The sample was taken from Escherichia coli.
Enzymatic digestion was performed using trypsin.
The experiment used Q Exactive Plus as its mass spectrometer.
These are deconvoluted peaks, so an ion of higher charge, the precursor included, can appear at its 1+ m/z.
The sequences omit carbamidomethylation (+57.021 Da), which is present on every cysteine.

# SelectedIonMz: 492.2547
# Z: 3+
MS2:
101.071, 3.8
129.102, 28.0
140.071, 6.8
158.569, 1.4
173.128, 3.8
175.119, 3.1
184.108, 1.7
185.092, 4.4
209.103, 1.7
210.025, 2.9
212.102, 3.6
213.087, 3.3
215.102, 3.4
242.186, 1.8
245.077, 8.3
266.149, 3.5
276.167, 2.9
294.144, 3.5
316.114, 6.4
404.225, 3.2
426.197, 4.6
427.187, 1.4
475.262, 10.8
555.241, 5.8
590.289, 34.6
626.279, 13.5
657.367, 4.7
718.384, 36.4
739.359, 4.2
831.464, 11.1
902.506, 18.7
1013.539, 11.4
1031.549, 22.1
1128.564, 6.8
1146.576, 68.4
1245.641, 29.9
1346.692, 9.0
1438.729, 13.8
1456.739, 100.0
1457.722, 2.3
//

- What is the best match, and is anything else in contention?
  QTVDEALKDAQTR (confidence 0.99)

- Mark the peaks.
  a1: 101.071
y1: 175.119
b2-18: 212.102
b2-17: 213.087
VD internal: 215.102
LK internal: 242.186
DE internal: 245.077
y2: 276.167
DEA internal: 316.114
y3: 404.225
b4-18: 426.197
b4-17: 427.187
y4: 475.262
b5-18: 555.241
y5: 590.289
b6-18: 626.279
y6: 718.384
b7-18: 739.359
y7: 831.464
y8: 902.506
y9-18: 1013.539
y9: 1031.549
y10-18: 1128.564
y10: 1146.576
y11: 1245.641
y12: 1346.692

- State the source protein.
  Maltose/maltodextrin-binding periplasmic protein (malE, P0AEY0), residues 381 to 393.

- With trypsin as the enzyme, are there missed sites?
  Missed sites: 1, after K8.